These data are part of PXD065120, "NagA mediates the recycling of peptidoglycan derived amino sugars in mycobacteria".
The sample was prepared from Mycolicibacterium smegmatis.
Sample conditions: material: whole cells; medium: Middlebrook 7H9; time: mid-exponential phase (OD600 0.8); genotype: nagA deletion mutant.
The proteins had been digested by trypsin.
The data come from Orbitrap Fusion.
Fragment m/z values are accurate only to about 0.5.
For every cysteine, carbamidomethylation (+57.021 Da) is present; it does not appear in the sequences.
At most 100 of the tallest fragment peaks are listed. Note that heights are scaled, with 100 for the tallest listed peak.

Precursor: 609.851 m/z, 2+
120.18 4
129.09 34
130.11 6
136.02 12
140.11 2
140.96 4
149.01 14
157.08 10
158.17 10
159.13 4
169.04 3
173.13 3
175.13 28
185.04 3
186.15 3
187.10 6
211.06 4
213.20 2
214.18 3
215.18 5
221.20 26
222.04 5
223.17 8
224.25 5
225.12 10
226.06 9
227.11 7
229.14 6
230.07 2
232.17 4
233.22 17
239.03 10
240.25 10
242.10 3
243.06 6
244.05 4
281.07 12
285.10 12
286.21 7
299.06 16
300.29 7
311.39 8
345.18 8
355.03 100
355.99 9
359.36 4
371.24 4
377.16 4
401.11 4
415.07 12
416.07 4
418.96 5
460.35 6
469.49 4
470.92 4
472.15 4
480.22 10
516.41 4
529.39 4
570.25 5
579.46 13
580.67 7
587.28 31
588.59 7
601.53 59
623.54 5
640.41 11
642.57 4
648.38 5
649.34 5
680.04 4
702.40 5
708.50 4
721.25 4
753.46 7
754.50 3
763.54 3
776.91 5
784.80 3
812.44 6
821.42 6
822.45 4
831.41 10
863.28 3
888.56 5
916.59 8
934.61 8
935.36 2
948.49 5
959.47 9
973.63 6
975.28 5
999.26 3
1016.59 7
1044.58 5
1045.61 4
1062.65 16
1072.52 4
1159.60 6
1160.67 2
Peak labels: 129.09 a1, 136.02 imm(Y), 157.08 y1-H2O, 175.13 y1, 229.14 y2-NH3, 285.10 b2, 355.03 y6 2+, 579.46 y5, 640.41 b5, 753.46 b6, 754.50 b6 13C, 821.42 y7, 888.56 a7, 916.59 b7, 934.61 y8, 973.63 b8, 1016.59 a9, 1062.65 y9
Best hit: RQILELYGAR
Reliability: 0.99
Modified residues: none; Chemical formula: C54H91N17O15; Calculated mass: 1217.6881 Da; Matched intensity: 34%; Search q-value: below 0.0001; Source protein: O-phosphoserine sulfhydrylase (cysM, A0R1X2); Organism: Mycolicibacterium smegmatis; Observed mass: 1217.687 Da; Order not shown by the fragments: none